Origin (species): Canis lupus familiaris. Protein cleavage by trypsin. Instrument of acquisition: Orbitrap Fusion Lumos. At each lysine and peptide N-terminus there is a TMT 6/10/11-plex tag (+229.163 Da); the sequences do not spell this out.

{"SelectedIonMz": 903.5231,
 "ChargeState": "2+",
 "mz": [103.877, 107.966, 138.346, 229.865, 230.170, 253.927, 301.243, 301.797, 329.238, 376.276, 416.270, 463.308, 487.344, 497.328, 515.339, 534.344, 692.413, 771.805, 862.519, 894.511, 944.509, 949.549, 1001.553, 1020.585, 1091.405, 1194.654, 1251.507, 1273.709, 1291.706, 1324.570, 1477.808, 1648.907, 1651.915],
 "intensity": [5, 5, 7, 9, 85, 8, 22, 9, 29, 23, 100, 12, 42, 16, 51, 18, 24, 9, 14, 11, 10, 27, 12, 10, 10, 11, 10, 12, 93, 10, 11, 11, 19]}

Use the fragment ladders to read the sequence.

Precursor at m/z 903.5231 and 2+, hence neutral mass 1805.032 Da.

y ions in order from the C-terminus, measured from water plus a proton (19.018):
y1 376.276: +357.258 = K(+229.16)
y2 463.308: +87.032 = S
y3 534.344: +71.036 = A
y5 692.413: +158.069 = a gap that could be A + S, or G + T
y7 862.519: +170.106 = a gap that could be A + V, or G + L/I
y8 949.549: +87.030 = S
y9 1020.585: +71.036 = A
y11 1194.654: +174.069 = a gap consistent with S + S
y12 1291.706: +97.052 = P
y14 1477.808: +186.102 = a gap that could be S + V
Delta mass, final y ion to intact peptide (MH+): 328.23 = V with the terminal +229.16

Stepping through the b ions from the N-terminus, beginning from a proton (1.007):
b1 329.238: +328.231 = V with the terminal +229.16
b2 416.270: +87.032 = S
b3 515.339: +99.069 = V
b? 1001.553: +486.214 = residues not identified by this step

b 1001.553 plus y 862.519 differs from the neutral mass plus two protons by 57.03 = G
b 1001.553 plus y 692.413 differs from the neutral mass plus two protons by 113.08 = L/I

Partial sequence: VSVP{174.069}ASGL{158.069}ASK. Each L may be isoleucine.

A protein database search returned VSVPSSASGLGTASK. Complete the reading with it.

The gap of 174.069 is SS, calculated 174.064.
The gap of 158.069 is GT, calculated 158.069.
Calculated mass 1805.030 Da; observed 1805.032 Da.

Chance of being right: 0.99
Explained peaks: [(230.170, "cleaved tag"), (301.243, "a1"), (329.238, "b1"), (376.276, "y1"), (416.270, "b2"), (463.308, "y2"), (487.344, "a3"), (497.328, "b3-H2O"), (515.339, "b3"), (534.344, "y3"), (692.413, "y5"), (862.519, "y7"), (894.511, "prec-H2O++"), (949.549, "y8"), (1001.553, "b9"), (1020.585, "y9"), (1194.654, "y11"), (1291.706, "y12"), (1477.808, "y14")]